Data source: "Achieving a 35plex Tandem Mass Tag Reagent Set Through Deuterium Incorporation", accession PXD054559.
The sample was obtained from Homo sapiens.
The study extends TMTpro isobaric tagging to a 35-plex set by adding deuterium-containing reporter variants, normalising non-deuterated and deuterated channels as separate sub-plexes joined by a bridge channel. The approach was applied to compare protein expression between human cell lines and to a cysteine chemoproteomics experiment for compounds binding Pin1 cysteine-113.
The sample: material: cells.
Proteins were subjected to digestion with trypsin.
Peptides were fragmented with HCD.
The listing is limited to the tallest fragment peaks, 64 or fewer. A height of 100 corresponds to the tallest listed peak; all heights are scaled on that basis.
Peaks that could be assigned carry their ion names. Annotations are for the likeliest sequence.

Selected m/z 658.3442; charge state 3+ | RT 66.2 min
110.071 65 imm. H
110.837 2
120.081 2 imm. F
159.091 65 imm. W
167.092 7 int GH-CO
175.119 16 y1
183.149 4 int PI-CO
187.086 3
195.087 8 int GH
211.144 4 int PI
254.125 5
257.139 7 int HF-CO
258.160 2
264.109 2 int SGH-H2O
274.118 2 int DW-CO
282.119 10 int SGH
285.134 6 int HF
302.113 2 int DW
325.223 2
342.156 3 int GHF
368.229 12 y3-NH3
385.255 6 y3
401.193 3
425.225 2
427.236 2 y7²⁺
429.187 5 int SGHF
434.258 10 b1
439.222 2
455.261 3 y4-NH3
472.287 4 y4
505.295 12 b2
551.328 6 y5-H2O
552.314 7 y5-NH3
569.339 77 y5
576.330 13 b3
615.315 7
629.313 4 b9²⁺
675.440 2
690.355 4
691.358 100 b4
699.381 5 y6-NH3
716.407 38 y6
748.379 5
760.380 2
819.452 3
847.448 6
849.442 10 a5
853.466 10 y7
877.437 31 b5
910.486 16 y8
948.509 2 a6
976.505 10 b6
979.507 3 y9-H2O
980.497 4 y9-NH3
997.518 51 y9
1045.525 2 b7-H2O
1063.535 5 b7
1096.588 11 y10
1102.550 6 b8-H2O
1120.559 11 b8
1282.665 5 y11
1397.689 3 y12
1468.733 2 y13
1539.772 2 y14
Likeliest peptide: (tmtpro)-EAADWVSGHFPSPIR, probability 99%
Elemental formula: C84[13C]7H134N22[15N]2O25
Share of listed intensity explained: 93%
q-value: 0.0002
Source protein: DNA polymerase delta catalytic subunit (POLD1, P28340)
Residues: 777-791